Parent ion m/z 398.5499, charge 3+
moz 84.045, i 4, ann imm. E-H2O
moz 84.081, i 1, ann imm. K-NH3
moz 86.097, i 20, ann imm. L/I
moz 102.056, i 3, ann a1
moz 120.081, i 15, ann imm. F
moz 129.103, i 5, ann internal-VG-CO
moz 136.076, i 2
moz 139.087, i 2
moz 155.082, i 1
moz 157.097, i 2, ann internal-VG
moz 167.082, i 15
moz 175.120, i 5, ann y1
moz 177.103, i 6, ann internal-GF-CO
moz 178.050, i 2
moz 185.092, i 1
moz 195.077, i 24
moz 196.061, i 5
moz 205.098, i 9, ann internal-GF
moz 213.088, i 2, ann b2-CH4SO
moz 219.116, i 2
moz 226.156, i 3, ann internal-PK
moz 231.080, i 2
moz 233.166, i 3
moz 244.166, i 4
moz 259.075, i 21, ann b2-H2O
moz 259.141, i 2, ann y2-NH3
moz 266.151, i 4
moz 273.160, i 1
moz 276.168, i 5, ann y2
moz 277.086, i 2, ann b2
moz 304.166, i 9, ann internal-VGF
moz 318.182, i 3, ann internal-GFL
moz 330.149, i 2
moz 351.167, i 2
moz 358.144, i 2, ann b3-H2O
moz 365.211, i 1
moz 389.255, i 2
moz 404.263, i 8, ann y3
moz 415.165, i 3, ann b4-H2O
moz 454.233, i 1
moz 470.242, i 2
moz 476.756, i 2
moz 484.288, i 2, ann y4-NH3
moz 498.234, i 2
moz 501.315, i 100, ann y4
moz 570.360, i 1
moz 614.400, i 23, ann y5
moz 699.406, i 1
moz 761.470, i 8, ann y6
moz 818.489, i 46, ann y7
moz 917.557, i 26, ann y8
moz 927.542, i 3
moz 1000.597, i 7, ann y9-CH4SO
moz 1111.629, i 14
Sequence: EM(+15.99)VGFLPKTR
Confidence: 99%
PTMs: oxidation on M2
Molecular formula: C53H88N14O15S
Calculated monoisotopic mass: 1192.6274 Da
Error: +0.4 ppm
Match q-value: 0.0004
From protein: Unconventional myosin-IXa (MYO9A, B2RTY4)
Protein positions: 407-416
Taxon: Homo sapiens
Observed mass: 1192.628 Da
Order not shown by the fragments: E1-M2

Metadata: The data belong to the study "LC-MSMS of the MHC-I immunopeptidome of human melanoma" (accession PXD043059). The analysed material came from Homo sapiens. Sample preparation did not include digestion with a protease. The peptides were measured on orbitrap.